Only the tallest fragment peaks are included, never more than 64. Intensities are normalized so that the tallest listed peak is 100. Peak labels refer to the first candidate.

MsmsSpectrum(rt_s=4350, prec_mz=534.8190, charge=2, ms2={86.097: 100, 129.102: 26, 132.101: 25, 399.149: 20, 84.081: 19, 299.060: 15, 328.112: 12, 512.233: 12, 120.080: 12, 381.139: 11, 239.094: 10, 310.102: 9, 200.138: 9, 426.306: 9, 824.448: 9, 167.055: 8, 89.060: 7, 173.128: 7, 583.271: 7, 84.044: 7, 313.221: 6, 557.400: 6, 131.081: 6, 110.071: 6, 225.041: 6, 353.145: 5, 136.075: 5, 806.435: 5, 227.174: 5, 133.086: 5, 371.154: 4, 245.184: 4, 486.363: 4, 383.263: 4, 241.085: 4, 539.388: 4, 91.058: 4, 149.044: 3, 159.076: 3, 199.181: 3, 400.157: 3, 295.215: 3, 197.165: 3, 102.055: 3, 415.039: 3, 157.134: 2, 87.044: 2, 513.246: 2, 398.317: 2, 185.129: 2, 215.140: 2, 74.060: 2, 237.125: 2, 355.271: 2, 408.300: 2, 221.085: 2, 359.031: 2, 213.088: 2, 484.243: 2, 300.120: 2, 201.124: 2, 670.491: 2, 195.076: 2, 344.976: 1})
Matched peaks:
132.101	y1 +L
245.184	y2 +L
486.363	y4 +KL
557.400	y5 +A
328.112	b3 +[Gln->pyro-Glu]-QES
399.149	b4 +A
512.233	b5 +L
583.271	b6 +A
824.448	b8 +KL
227.174	y2-18
310.102	b3-18
381.139	b4-18
806.435	b8-18
84.044	a1
213.088	a2
300.120	a3
371.154	a4
131.081	int. SA-28
157.134	int. AL-28
159.076	int. SA
185.129	int. AL
200.138	int. AK
313.221	int. LAK
355.271	int. KLL
426.306	int. LAKL
84.081	K-17 immonium
86.097	L/I immonium
102.055	E immonium
Hits:
- [Gln->pyro-Glu]-QESALAKLLL - secure, 99%
Elemental formula: C49H85N11O15; Precursor mass error: +0.7 ppm; Bond coverage: 6 of 9; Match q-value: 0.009; Species: Homo sapiens; Neutral mass: 1067.623 Da; Stretches of unproven order: Q1-S3, K7-L8

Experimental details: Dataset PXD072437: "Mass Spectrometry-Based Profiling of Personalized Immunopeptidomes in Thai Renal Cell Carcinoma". The sample derives from Homo sapiens. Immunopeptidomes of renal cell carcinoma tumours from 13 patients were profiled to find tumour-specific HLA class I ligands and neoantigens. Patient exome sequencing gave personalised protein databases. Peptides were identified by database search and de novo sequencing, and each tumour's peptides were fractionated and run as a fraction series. Recorded for this sample: material: kidney tumour tissue; clinical group: renal cell carcinoma; extract: HLA class I immunopeptides (W6/32 immunoprecipitation); fraction: 9. No protease was used to prepare these peptides. The instrument used was Q Exactive HF.